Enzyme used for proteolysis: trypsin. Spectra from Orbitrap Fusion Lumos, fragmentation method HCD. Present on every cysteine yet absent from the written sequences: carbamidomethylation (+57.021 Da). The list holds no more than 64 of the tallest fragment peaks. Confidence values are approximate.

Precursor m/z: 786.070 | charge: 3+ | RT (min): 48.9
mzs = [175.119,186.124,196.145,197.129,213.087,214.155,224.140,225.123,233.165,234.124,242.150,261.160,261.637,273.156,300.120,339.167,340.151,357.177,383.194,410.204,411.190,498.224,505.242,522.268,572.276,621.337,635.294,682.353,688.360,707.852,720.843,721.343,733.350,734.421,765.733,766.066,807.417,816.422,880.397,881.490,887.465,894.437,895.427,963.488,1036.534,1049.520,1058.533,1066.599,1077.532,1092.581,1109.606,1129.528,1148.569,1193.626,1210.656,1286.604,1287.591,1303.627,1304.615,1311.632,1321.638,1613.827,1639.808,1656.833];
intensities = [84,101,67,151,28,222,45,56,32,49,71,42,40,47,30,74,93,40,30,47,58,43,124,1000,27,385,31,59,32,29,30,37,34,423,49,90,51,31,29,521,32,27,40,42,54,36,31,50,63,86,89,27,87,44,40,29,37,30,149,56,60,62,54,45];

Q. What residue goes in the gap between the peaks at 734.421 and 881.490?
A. Here the gap is 147.069, a match for phenylalanine (F) with its residue mass of 147.068.

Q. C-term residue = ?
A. The residue is arginine (R).

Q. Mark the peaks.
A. 175.119 (y1), 186.124 (int. GK), 197.129 (int. VP), 213.087 (int. PD), 214.155 (a2), 224.140 (b2-H2O), 225.123 (b2-NH3), 233.165 (int. FL-CO), 242.150 (b2), 261.160 (int. FL), 261.637 (y4 2+), 273.156 (int. SGK), 300.120 (int. PDS), 339.167 (b3-H2O), 340.151 (b3-NH3), 357.177 (b3), 410.204 (b4-H2O), 411.190 (b4-NH3), 498.224 (b5-NH3), 505.242 (y4-NH3), 522.268 (y4), 621.337 (y5), 682.353 (b7-H2O), 734.421 (y6), 881.490 (y7), 894.437 (b9-H2O), 1049.520 (y19-NH3 2+), 1092.581 (y9-NH3), 1109.606 (y9), 1193.626 (y10-NH3), 1210.656 (y10), 1286.604 (b13-H2O), 1287.591 (b13-NH3), 1304.615 (b13), 1639.808 (y14-NH3), 1656.833 (y14)

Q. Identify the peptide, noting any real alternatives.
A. QLDASGKPDSFTGK(+43.01)FLVPSYR, probability 0.90